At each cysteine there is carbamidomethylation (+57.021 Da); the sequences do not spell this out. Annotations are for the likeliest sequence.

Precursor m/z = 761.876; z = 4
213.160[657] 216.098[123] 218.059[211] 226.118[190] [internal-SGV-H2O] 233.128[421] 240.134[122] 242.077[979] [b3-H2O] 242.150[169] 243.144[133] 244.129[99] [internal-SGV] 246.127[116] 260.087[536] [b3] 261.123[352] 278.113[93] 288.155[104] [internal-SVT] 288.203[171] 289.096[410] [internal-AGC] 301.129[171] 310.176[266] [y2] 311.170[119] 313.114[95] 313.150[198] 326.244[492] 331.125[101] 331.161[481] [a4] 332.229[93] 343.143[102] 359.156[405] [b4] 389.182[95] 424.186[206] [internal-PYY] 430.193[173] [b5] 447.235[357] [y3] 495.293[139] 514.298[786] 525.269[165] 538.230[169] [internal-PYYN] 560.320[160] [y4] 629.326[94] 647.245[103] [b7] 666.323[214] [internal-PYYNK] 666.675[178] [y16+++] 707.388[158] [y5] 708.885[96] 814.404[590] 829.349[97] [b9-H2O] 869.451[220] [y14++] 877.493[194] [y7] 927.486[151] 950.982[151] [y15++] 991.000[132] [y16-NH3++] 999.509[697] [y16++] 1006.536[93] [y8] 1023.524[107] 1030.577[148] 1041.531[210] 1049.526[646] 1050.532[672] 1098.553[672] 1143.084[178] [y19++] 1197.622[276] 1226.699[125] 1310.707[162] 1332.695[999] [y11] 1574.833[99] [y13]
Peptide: DSGVAGCLSVTPYYNKPTQEGLFLHYK (prob. 0.99)
PTMs: only the fixed ones
Calculated mass: 3043.4750 Da
Backbone bonds with an ion: 16 of 26
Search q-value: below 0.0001
Source protein: 4-hydroxy-tetrahydrodipicolinate synthase (dapA, B6EJT2)
Measured neutral mass: 3043.475 Da
Probably mixed in: VILVGNLGQDPEIR, charge 2, m/z 761.93; its peaks: b2 213.160, y2 288.203, b3 326.244, y4 514.298, y5 629.326, y7 814.404, y8 927.486, y9 1041.531, y10 1098.553, y11 1197.622, y12 1310.707

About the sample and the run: Organism(s): Aliivibrio salmonicida LFI1238. Recorded for this sample: strain: LFI1238; medium: minimal medium with 1% beta-chitin as sole carbon source; time: mid-exponential phase. The peptides come from proteins digested with trypsin. MS instrument: Q Exactive | fragmentation: HCD.